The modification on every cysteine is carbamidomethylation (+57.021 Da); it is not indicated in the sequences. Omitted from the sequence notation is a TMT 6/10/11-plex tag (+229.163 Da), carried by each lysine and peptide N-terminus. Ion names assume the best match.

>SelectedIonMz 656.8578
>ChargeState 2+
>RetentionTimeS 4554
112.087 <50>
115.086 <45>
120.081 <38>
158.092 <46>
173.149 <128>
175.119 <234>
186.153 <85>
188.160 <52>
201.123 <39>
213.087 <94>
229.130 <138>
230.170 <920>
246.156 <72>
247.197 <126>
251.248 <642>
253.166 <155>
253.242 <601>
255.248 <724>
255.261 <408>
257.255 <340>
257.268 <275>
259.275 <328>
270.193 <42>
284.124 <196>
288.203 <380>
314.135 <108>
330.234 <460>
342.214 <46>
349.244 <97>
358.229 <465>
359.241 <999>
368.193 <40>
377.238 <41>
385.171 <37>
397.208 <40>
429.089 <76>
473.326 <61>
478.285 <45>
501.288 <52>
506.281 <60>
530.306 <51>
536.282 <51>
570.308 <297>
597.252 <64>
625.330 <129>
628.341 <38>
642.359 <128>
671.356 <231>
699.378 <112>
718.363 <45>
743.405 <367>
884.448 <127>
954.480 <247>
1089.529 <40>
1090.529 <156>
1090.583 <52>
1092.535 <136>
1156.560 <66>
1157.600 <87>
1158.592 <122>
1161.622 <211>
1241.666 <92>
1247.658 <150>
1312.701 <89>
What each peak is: 246.156 y2, 359.241 y3, 642.359 y6, 743.405 y7, 358.229 b1, 570.308 b3, 671.356 b4, 954.480 b7, 229.130 y2-NH3, 342.214 y3-NH3, 625.330 y6-NH3, 330.234 a1, 1312.701 precursor, 284.124 int(PAD), 314.135 int(PDT), 385.171 int(DTPA), 397.208 int(PADL), 597.252 int(PDTPAD), 112.087 Imm-R-NH3, 230.170 intact tag
Proposed peptides: {"QPDTPADLRA": "98%"}
Modified residues: only the fixed ones; Molecular formula: C53[13C]4H94N15[15N]O19; Calculated monoisotopic mass: 1311.6986 Da; Precursor error: +1.9 ppm; Intensity explained: 43%; Bonds covered: 5 of 9; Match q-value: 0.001; From protein: Maleylacetoacetate isomerase (A0A3Q2EJS9); Neutral mass: 1311.701 Da

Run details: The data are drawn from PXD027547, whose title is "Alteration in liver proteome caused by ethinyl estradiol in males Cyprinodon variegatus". The sample was sourced from Cyprinodon variegatus. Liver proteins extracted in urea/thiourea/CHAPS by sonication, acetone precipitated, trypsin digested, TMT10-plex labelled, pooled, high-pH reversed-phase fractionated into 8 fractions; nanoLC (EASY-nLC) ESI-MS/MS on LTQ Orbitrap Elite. Experimental condition: run type: fraction series; material: liver; sex: male; TMT mix: 5 ethinyl estradiol 100 ng/L pools and 5 solvent control (DMSO) pools; time: 7 days exposure. The sample was digested using trypsin. Instrument of acquisition: LTQ Orbitrap Elite.